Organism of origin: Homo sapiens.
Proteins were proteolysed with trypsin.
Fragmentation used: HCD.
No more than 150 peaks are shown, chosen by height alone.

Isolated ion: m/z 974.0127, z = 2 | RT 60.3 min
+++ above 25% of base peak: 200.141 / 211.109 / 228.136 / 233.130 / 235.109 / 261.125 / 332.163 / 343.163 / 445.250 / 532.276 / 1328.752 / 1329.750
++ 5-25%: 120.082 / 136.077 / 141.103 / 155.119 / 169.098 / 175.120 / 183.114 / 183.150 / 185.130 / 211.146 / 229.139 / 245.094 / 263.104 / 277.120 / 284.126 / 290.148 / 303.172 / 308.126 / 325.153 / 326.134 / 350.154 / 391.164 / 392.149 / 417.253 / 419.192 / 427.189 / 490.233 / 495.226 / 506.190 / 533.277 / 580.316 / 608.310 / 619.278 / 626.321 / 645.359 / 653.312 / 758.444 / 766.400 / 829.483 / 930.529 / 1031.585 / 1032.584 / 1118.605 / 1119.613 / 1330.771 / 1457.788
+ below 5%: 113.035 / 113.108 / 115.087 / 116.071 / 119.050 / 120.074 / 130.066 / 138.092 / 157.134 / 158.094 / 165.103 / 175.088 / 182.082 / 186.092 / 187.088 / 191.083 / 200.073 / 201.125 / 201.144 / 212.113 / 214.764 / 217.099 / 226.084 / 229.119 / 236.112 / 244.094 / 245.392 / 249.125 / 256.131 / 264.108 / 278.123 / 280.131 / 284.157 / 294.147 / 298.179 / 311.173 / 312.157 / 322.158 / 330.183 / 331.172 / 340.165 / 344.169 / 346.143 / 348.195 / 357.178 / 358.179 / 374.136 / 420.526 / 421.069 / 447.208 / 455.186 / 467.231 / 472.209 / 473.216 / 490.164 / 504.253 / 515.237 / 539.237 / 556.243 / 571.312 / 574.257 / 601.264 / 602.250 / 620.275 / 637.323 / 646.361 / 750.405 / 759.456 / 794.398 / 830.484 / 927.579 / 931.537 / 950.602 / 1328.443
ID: NLDFEPLSTTALILEDR
Reliability: firm, 99%
Calculated monoisotopic mass: 1945.9997 Da; Precursor mass error: +5.7 ppm; Backbone bonds with an ion: 14 of 16; Protein: TBC1 domain family member 14 (TBC1D14, Q9P2M4); Neutral mass: 1946.011 Da; Order taken from the database: N1-L2, P6-L7
Peak assignments: 120.082 is immonium F, 157.134 is int(AL-CO), 158.094 is y1-NH3, 175.120 is y1, 183.114 is int(LS-H2O), 183.150 is int(PL-CO), 185.130 is int(AL), 200.141 is a2, 201.125 is int(LS), 201.144 is a2 13C, 211.109 is b2-NH3, 211.146 is int(PL), 212.113 is b2-NH3 13C, 228.136 is b2, 229.119 is int(LD), 229.139 is b2 13C, 235.109 is int(DF-CO), 236.112 is int(DF-CO) 13C, 249.125 is int(FE-CO), 263.104 is int(DF), 264.108 is int(DF) 13C, 277.120 is int(FE), 278.123 is int(FE) 13C, 290.148 is y2, 298.179 is int(PLS), 325.153 is b3-H2O, 326.134 is b3-NH3, 343.163 is b3, 344.169 is b3 13C, 374.136 is int(DFE-H2O), 392.149 is int(DFE), 419.192 is y3, 490.233 is b4, 532.276 is y4, 533.277 is y4 13C, 571.312 is int(PLSTTA), 601.264 is b5-H2O, 602.250 is b5-NH3, 619.278 is b5, 620.275 is b5 13C, 645.359 is y5, 646.361 is y5 13C, 758.444 is y6, 829.483 is y7, 830.484 is y7 13C, 930.529 is y8, 931.537 is y8 13C, 1031.585 is y9, 1032.584 is y9 13C, 1118.605 is y10, 1119.613 is y10 13C, 1328.752 is y12, 1329.750 is y12 13C, 1457.788 is y13